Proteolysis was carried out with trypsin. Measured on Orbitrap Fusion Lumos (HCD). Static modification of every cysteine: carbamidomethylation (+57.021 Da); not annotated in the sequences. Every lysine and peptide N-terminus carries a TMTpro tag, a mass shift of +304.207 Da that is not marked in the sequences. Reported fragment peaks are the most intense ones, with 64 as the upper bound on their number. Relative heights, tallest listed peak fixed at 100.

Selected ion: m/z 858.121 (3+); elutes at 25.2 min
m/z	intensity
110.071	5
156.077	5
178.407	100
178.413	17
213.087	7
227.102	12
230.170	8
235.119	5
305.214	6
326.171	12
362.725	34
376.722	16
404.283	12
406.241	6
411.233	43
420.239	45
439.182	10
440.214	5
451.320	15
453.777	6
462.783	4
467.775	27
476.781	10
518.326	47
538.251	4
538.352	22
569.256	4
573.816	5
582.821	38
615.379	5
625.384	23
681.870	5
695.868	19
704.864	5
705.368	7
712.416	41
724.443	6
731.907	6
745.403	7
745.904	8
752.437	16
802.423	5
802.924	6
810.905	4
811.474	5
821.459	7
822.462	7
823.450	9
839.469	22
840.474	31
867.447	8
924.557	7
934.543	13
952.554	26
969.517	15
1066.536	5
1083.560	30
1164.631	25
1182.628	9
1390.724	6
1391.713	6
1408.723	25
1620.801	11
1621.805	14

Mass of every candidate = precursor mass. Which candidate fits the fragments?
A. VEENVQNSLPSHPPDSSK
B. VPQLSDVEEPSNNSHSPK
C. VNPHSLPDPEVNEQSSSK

The answer is VNPHSLPDPEVNEQSSSK, option C. Matching b and y ions: 4 for A, 2 for B and 28 for C.

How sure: 99%
Marked peaks:
- b2, 518.326
- b5++, 420.239
- b5-H2O++, 411.233
- y4, 712.416
- b8++, 582.821
- y5, 840.474
- y7, 1083.560
- b6-H2O++, 467.775
- b6, 952.554
- y10, 1408.723
- b8, 1164.631
- y3, 625.384
- b5, 839.469
- y2, 538.352
- b10++, 695.868
- b4, 752.437
- b4++, 376.722
- y1, 451.320
- y6, 969.517
- y12 isotope, 1621.805
- b6-H2O, 934.543
- internal PE, 227.102
- b1, 404.283
- internal LPD, 326.171
- y12, 1620.801
- b6++, 476.781
- internal PDPE, 439.182
- y5-NH3, 823.450
- y8, 1182.628
- b11++ isotope, 745.904
- y13++, 867.447
- y10++ isotope, 705.368
- y5-H2O, 822.462
- b11++, 745.403
- internal PD, 213.087
- a6, 924.557
- b5-H2O, 821.459
- whole tag, 305.214
- b10, 1390.724
- b12++ isotope, 802.924
- a4, 724.443
- internal PH, 235.119
- immonium H, 110.071
- internal PEVN, 440.214
- b12++, 802.423
- b3, 615.379
- a5, 811.474
- b8-H2O++, 573.816
- y10++, 704.864
- y7-NH3, 1066.536
- internal PEVNE, 569.256
- y12++, 810.905
- internal PDPEV, 538.251